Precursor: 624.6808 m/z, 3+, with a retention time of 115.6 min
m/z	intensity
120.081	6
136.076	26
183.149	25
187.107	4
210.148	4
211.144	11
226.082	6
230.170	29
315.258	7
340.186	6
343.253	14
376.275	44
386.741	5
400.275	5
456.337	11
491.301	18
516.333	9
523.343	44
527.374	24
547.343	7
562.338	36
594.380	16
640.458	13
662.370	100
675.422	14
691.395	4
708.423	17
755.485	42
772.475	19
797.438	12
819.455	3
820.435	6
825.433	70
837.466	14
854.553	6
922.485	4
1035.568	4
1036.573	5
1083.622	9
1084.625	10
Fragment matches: 376.275 = y1 +K[+229.1629], 523.343 = y2 +F, 594.380 = y3 +A, 708.423 = y4 +N, 837.466 = y5 +E, 343.253 = b1 +[+229.1629]-I, 400.275 = b2 +G, 547.343 = b3 +F, 662.370 = b4 +D, 825.433 = b5 +Y, 922.485 = b6 +P, 1035.568 = b7 +I, 691.395 = y4-17, 819.455 = y5-18, 820.435 = y5-17, 315.258 = a1, 797.438 = a5, 183.149 = int. PI-28, 211.144 = int. PI, 340.186 = int. PIE, 120.081 = immonium F, 136.076 = immonium Y, 230.170 = whole tag, 1036.573 = b7 M+1
Leading candidate: [+229.1629]-IGFDYPIENAFK[+229.1629]
Estimated probability: 99%
PTMs: a TMT 6/10/11-plex tag on the N-terminus and a TMT 6/10/11-plex tag on K12
Formula: C84[13C]8H136N16[15N]2O23
Precursor error: -1.6 ppm
Bond coverage: 11 of 11
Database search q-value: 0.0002
Protein's organism: Drosophila melanogaster
Residues whose order the peaks leave open: none

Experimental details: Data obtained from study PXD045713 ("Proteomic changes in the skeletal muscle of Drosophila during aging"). Sample: Drosophila melanogaster. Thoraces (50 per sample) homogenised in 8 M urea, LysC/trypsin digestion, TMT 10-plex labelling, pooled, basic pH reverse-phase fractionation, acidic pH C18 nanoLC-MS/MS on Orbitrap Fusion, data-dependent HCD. The sample: run type: fraction series; strain: w1118; material: thorax (skeletal muscle), male; mixed conditions: age 1 week and 8 weeks; fraction: 1. The digest was prepared with trypsin. Instrument = Orbitrap Fusion; fragmentation = HCD.